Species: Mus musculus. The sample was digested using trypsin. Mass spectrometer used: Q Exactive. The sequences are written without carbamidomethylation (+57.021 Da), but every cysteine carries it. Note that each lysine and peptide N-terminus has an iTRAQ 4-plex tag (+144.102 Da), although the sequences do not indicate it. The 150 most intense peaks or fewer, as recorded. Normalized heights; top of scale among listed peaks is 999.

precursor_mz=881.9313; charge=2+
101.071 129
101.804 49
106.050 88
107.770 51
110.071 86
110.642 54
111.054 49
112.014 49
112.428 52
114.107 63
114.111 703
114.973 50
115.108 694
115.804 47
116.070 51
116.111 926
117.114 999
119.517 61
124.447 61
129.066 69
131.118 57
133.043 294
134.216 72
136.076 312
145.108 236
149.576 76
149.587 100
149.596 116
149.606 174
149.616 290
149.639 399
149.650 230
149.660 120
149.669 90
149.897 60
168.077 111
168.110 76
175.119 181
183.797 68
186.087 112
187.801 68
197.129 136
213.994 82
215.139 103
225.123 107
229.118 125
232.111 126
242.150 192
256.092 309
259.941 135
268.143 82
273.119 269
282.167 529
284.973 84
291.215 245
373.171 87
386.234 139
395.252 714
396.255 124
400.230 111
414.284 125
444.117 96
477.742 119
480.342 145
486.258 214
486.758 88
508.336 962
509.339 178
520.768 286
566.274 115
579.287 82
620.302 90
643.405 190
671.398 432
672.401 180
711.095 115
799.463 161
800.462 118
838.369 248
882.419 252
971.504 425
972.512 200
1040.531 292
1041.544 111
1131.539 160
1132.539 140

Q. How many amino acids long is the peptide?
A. Residue count: 14.

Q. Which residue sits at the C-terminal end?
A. S = serine.

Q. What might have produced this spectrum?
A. HILYQGDCVELQGS
Confidence in the match: very strong

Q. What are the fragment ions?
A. 106.050 [y1+], 282.167 [b1+], 395.252 [b2+], 508.336 [b3+], 671.398 [b4+], 799.463 [b5+], 971.504 [b7+], 486.258 [b7++], 1131.539 [b8+], 566.274 [b8++], 273.119 [y3-H2O+], 477.742 [b7-NH3++], 480.342 [a3+], 643.405 [a4+], 101.071 [immonium Q], 110.071 [immonium H], 133.043 [immonium C(cam)], 136.076 [immonium Y], 145.108 [intact tag], 114.107 [reporter], 114.111 [reporter], 115.108 [reporter], 116.111 [reporter], 117.114 [reporter], 396.255 [b2+ iso1], 486.758 [b7++ iso1], 509.339 [b3+ iso1], 672.401 [b4+ iso1], 800.462 [b5+ iso1], 972.512 [b7+ iso1], 1132.539 [b8+ iso1]

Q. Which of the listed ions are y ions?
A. y1.

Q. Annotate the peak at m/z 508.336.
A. Assignment for m/z 508.336: b3+, i.e. the first 3 residues (HIL), charge 1+.